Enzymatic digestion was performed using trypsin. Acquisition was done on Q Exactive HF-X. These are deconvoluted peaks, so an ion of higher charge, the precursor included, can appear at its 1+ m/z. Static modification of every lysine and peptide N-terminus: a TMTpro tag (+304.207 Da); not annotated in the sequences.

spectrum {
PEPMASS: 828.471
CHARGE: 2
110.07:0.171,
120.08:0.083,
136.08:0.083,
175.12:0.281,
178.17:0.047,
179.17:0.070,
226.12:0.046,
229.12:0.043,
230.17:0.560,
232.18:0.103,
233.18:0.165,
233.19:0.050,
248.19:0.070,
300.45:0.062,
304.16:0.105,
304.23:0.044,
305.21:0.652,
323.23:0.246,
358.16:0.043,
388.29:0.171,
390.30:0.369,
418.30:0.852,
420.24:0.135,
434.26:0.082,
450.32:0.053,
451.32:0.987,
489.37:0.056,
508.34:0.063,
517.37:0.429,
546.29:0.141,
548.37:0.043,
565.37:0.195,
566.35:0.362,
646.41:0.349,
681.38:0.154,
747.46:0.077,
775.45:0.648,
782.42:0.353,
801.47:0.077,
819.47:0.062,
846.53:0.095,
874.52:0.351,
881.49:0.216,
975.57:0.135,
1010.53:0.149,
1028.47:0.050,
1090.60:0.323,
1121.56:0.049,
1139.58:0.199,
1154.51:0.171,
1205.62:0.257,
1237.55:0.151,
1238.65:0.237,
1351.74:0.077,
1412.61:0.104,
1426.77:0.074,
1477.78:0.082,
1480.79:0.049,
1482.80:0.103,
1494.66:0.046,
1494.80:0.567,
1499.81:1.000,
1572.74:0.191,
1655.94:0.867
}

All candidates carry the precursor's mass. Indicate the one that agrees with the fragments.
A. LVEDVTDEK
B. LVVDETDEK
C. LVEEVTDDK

C, sequence LVEEVTDDK. Count the b and y ions that match: 8 for A, 6 for B and 16 for C.

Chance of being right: 99%
Matched peaks:
451.32,y1 +K
566.35,y2 +D
681.38,y3 +D
782.42,y4 +T
881.49,y5 +V
1010.53,y6 +E
1139.58,y7 +E
1238.65,y8 +V
418.30,b1 +L
517.37,b2 +V
646.41,b3 +E
775.45,b4 +E
874.52,b5 +V
975.57,b6 +T
1090.60,b7 +D
1205.62,b8 +D
1121.56,y7-H2O
390.30,a1
489.37,a2
747.46,a4
846.53,a5
819.47,precursor-H2O²⁺
1655.94,precursor
229.12,int VE
358.16,int VEE
305.21,cleaved tag